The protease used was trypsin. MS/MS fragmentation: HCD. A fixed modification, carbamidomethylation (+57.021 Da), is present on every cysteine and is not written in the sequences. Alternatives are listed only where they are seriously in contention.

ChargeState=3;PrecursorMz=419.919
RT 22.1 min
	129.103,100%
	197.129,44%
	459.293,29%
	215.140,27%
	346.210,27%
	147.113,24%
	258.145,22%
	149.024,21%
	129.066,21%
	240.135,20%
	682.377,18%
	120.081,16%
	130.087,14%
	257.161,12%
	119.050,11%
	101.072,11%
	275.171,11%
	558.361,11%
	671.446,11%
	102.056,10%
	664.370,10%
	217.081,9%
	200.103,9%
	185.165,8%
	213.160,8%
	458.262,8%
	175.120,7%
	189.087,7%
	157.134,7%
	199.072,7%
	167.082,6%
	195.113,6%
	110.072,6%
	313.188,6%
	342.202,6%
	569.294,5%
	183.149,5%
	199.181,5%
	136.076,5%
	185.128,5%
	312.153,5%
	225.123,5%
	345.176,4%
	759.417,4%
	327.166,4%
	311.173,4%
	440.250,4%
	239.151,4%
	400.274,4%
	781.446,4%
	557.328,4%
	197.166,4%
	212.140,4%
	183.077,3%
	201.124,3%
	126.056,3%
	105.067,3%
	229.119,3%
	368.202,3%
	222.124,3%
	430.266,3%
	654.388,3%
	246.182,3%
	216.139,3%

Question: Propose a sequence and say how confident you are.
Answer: EISEKLVLAQK (confident)

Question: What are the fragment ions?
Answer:
- 101.072: Imm-Q
- 102.056: a1
- 129.103: y1-H2O
- 130.087: y1-NH3
- 147.113: y1
- 215.140: a2
- 225.123: b2-H2O
- 257.161: y2-H2O
- 258.145: y2-NH3
- 275.171: y2
- 312.153: b3-H2O
- 313.188: internal LAQ
- 327.166: internal SEK-H2O
- 345.176: internal SEK
- 346.210: y3
- 400.274: y7++
- 458.262: internal ISEK
- 459.293: y4
- 558.361: y5
- 569.294: b5-H2O
- 671.446: y6
- 682.377: b6-H2O
- 781.446: b7-H2O

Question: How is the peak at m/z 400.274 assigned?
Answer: The signal at m/z 400.274 is annotated y7++: the last 7 residues (KLVLAQK), charge 2+.

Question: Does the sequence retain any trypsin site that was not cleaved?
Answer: 1, namely after K5.

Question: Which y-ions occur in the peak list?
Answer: y1, y2, y3, y4, y5, y6 and y7.